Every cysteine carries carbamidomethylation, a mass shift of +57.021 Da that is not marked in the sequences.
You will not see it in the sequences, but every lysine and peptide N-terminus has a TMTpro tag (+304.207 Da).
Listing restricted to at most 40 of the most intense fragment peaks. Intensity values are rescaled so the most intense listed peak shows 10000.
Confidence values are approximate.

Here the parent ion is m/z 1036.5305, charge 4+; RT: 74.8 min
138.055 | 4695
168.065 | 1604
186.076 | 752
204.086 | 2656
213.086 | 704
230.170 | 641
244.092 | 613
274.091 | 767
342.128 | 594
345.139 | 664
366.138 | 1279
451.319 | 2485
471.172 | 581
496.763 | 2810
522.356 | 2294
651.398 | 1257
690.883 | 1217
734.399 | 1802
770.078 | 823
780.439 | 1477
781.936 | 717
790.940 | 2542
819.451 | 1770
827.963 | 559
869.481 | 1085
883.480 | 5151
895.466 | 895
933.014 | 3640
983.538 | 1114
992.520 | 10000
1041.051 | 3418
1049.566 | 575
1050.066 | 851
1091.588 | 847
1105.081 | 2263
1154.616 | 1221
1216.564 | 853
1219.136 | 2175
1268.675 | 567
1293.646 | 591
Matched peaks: y6 at 992.520, b10++ at 883.480, b11++ at 933.014, b13++ at 1041.051, y6++ at 496.763, b8++ at 790.940, y1 at 451.319, y2 at 522.356, b14++ at 1105.081, b16++ at 1219.136, b7++ at 734.399, b9++ at 819.451, y4 at 780.439, y3 at 651.398, b15++ at 1154.616, b6++ at 690.883, b12++ at 983.538, y5 at 895.466, y7 at 1091.588, b8-H2O++ at 781.936, int(PD) at 213.086, int(TDQ) at 345.139, int(DQ) at 244.092, int(PDE) at 342.128, y9 at 1293.646, int(PDEE) at 471.172, b17++ at 1268.675
Leading candidate: QKQEEESLGQVTDQVEVN[Deamidated]AQN[Deamidated]SVPDEEAK
Match confidence: uncertain
Alternatives: QKQEEESLGQVTDQVEVNAQ[Deamidated]N[Deamidated]SVPDEEAK - outside chance; QKQEEESLGQVTDQVEVNAQN[Deamidated]SVPDEEAK isolated at M+1 - outside chance
Observed mass: 4142.093 Da

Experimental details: Source species: Homo sapiens. Protease: trypsin. Spectra from Orbitrap Exploris 480, fragmentation method HCD.